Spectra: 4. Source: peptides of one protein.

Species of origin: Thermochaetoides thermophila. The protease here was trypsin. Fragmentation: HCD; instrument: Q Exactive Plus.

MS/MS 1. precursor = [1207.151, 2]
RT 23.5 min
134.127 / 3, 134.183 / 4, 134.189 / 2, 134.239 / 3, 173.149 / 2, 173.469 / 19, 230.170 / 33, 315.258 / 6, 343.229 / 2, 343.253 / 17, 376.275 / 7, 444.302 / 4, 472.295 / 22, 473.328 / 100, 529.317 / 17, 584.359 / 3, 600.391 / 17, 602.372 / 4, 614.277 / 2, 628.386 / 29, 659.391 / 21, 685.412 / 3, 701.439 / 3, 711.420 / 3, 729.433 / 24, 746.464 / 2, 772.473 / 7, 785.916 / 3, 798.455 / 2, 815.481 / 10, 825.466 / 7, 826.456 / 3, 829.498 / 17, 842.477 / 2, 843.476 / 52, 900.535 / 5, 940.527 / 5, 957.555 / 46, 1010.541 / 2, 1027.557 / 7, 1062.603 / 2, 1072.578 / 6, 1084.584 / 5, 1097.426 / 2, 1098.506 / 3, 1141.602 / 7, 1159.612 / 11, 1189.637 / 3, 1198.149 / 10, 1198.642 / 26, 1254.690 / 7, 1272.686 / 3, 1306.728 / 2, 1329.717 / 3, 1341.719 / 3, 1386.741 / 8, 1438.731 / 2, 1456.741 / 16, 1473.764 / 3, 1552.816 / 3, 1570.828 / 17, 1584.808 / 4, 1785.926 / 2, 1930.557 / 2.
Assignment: [+229.1629]-LQ[+0.9840]GVTNPSGGLSDGAGLGEPK[+229.1629]
Confidence in the match: very strong
Marked peaks: 230.170 -> tag ion | 315.258 -> a(1)+ | 343.253 -> b(1)+ | 376.275 -> y(1)+ | 444.302 -> a(2)+ | 472.295 -> b(2)+ | 473.328 -> y(2)+ | 529.317 -> b(3)+ | 584.359 -> y(3)-H2O+ | 600.391 -> a(4)+ | 602.372 -> y(3)+ | 628.386 -> b(4)+ | 659.391 -> y(4)+ | 701.439 -> a(5)+ | 711.420 -> b(5)-H2O+ | 729.433 -> b(5)+ | 772.473 -> y(5)+ | 785.916 -> y(15)++ | 815.481 -> a(6)+ | 825.466 -> b(6)-H2O+ | 826.456 -> b(6)-NH3+ | 829.498 -> y(6)+ | 843.476 -> b(6)+ | 900.535 -> y(7)+ | 940.527 -> b(7)+ | 957.555 -> y(8)+ | 1010.541 -> b(8)-NH3+ | 1027.557 -> b(8)+ | 1072.578 -> y(9)+ | 1084.584 -> b(9)+ | 1141.602 -> b(10)+ | 1159.612 -> y(10)+ | 1198.149 -> precursor-H2O++ | 1198.642 -> precursor-NH3++ | 1254.690 -> b(11)+ | 1272.686 -> y(11)+ | 1329.717 -> y(12)+ | 1341.719 -> b(12)+ | 1386.741 -> y(13)+ | 1438.731 -> b(13)-H2O+ | 1456.741 -> b(13)+ | 1473.764 -> y(14)+ | 1552.816 -> y(15)-H2O+ | 1570.828 -> y(15)+ | 1584.808 -> b(15)+ | 1785.926 -> y(17)+

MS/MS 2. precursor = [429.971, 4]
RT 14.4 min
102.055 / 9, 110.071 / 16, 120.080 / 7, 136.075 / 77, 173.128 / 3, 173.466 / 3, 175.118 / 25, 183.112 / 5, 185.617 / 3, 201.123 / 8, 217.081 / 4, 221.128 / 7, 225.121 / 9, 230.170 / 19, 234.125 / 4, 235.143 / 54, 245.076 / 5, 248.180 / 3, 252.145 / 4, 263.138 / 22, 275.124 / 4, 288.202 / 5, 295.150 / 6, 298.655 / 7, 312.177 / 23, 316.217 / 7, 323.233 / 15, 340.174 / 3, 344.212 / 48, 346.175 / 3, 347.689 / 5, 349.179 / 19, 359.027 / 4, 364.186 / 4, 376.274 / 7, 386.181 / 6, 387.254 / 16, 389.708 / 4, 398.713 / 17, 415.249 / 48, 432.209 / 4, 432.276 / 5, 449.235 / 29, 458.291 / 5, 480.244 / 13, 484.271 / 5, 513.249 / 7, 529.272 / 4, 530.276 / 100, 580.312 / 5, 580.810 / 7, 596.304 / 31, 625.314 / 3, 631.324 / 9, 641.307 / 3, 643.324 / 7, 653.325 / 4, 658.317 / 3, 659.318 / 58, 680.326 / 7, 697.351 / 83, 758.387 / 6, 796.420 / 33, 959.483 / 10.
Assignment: [+229.1629]-NAN[+0.9840]EVYVTFHHR
Confidence in the match: very strong
Marked peaks: 102.055 -> E immonium | 110.071 -> H immonium | 120.080 -> F immonium | 136.075 -> Y immonium | 173.128 -> int(VT-CO) | 175.118 -> y(1)+ | 183.112 -> int(VT-H2O) | 201.123 -> int(VT) | 217.081 -> int(N[+0.9840]E-CO) | 225.121 -> y(3)++ | 230.170 -> tag ion | 235.143 -> int(VY-CO) | 245.076 -> int(N[+0.9840]E) | 263.138 -> int(VY) | 275.124 -> int(HH) | 295.150 -> y(2)-NH3+ | 298.655 -> y(4)++ | 312.177 -> y(2)+ | 316.217 -> a(1)+ | 340.174 -> y(5)-H2O++ | 344.212 -> b(1)+ | 346.175 -> int(YVT-H2O) | 349.179 -> y(5)++ | 364.186 -> int(YVT) | 386.181 -> int(TFH) | 387.254 -> a(2)+ | 389.708 -> y(6)-H2O++ | 398.713 -> y(6)++ | 415.249 -> b(2)+ | 432.209 -> y(3)-NH3+ | 449.235 -> y(3)+ | 480.244 -> y(7)++ | 513.249 -> b(3)-NH3+ | 530.276 -> b(3)+ | 596.304 -> y(4)+ | 631.324 -> a(4)+ | 641.307 -> b(4)-H2O+ | 659.318 -> b(4)+ | 680.326 -> y(5)-NH3+ | 697.351 -> y(5)+ | 758.387 -> b(5)+ | 796.420 -> y(6)+ | 959.483 -> y(7)+

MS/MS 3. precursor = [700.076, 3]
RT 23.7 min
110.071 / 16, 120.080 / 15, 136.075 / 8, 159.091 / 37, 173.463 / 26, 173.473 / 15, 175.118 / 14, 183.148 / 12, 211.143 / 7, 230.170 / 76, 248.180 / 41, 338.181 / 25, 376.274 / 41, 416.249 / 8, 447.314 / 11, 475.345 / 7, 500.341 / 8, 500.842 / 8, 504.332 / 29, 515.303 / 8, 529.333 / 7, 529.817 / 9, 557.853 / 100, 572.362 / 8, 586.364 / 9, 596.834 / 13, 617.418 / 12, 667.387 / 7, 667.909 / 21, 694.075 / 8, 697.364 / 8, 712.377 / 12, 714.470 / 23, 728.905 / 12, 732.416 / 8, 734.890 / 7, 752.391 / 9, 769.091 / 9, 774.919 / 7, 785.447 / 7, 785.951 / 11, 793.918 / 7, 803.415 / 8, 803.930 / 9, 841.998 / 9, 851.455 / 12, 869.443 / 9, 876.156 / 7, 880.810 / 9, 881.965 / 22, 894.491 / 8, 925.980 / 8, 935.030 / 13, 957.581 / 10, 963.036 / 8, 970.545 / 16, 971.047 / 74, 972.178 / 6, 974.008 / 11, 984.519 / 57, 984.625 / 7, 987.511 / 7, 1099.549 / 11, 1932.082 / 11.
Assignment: [+229.1629]-WLIK[+229.1629]N[+0.9840]GYESTAK[+229.1629]
Confidence in the match: very strong
Marked peaks: 136.075 -> Y immonium | 159.091 -> W immonium | 230.170 -> tag ion | 376.274 -> y(1)+ | 416.249 -> b(1)+ | 447.314 -> y(2)+ | 500.341 -> b(4)++ | 500.842 -> b(4)++ 13C | 529.333 -> b(2)+ | 557.853 -> b(5)++ | 586.364 -> b(6)++ | 694.075 -> precursor-H2O+++ | 728.905 -> y(9)++ | 732.416 -> b(8)++ | 785.447 -> y(10)++ | 785.951 -> y(10)++ 13C | 841.998 -> y(11)++ | 984.519 -> y(7)+ | 1099.549 -> y(8)+

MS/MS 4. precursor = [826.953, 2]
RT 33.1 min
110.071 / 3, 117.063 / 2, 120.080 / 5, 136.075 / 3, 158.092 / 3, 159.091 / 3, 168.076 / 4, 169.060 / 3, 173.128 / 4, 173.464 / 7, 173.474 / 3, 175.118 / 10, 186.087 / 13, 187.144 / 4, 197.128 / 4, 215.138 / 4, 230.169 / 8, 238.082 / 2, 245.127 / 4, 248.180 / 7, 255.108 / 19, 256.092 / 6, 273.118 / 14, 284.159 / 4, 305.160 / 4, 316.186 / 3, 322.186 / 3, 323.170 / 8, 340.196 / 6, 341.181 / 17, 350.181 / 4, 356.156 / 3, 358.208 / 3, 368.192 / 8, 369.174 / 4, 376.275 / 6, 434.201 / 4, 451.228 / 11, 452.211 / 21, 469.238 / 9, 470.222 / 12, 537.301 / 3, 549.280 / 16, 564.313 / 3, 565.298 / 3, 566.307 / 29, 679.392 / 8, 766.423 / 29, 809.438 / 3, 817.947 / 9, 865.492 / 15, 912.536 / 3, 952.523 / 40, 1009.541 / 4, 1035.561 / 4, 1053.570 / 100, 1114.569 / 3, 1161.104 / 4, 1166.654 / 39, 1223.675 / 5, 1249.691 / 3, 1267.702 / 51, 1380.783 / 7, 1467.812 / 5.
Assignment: QGSITITSVSLPFFR
Confidence in the match: very strong
Marked peaks: 120.080 -> F immonium | 158.092 -> a(2)+ | 168.076 -> b(2)-H2O+ | 169.060 -> b(2)-NH3+ | 175.118 -> y(1)+ | 186.087 -> b(2)+ | 187.144 -> int(IT-CO) | 197.128 -> int(IT-H2O) | 215.138 -> int(IT) | 245.127 -> a(3)+ | 255.108 -> b(3)-H2O+ | 256.092 -> b(3)-NH3+ | 273.118 -> b(3)+ | 305.160 -> y(2)-NH3+ | 316.186 -> int(TIT) | 322.186 -> y(2)+ | 368.192 -> b(4)-H2O+ | 369.174 -> b(4)-NH3+ | 469.238 -> b(5)-H2O+ | 470.222 -> b(5)-NH3+ | 549.280 -> y(4)-NH3+ | 566.307 -> y(4)+ | 679.392 -> y(5)+ | 766.423 -> y(6)+ | 817.947 -> precursor-H2O++ | 865.492 -> y(7)+ | 952.523 -> y(8)+ | 1035.561 -> y(9)-H2O+ | 1053.570 -> y(9)+ | 1166.654 -> y(10)+ | 1249.691 -> y(11)-H2O+ | 1267.702 -> y(11)+ | 1380.783 -> y(12)+ | 1467.812 -> y(13)+

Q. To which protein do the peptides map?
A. Glucoamylase (CTHT_0002240, G0RZA2, Chaetomium thermophilum).

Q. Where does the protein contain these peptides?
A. LQGVTNPSGGLSDGAGLGEPK (155-175), WLIKNGYESTAK (208-219), QGSITITSVSLPFFR (409-423), NANEVYVTFHHR (561-572).

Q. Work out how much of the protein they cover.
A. Out of 667 residues, 60; that is 9%.